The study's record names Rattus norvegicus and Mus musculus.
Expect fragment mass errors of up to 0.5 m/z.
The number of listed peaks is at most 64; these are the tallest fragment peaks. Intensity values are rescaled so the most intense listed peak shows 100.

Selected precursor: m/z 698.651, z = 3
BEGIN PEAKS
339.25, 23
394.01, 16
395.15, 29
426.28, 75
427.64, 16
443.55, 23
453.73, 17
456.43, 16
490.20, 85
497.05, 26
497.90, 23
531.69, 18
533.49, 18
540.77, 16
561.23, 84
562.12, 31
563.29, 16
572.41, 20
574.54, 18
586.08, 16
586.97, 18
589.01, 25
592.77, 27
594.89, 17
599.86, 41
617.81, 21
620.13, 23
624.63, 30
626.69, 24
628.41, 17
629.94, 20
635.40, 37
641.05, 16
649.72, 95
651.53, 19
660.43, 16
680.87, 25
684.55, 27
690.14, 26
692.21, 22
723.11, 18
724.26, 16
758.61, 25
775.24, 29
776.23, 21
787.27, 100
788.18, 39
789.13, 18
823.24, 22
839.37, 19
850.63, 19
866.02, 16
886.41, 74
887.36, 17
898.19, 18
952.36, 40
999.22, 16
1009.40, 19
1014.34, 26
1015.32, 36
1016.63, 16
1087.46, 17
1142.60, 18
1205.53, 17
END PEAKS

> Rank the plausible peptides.
RAM(+15.99)ADPEVQQIM(+15.99)SDPAM(+15.99)R
Confidence: 99%
Other contenders: -

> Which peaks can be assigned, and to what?
b7 at 787.27; y4 at 490.20; b5 at 561.23; b8 at 886.41; y8 at 952.36; b7 iso1 at 788.18; b5 iso1 at 562.12; b9 at 1014.34; y6 at 692.21; y7 at 839.37; b10 at 1142.60; b11++ at 628.41; b8 iso1 at 887.36; y9++ at 540.77

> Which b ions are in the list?
b5, b7, b8, b9, b10 and b11.

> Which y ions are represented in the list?
y4, y6, y7, y8 and y9.

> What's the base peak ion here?
The peak at m/z 787.27 belongs to b7, i.e. the first 7 residues (RAMADPE), charge 1+.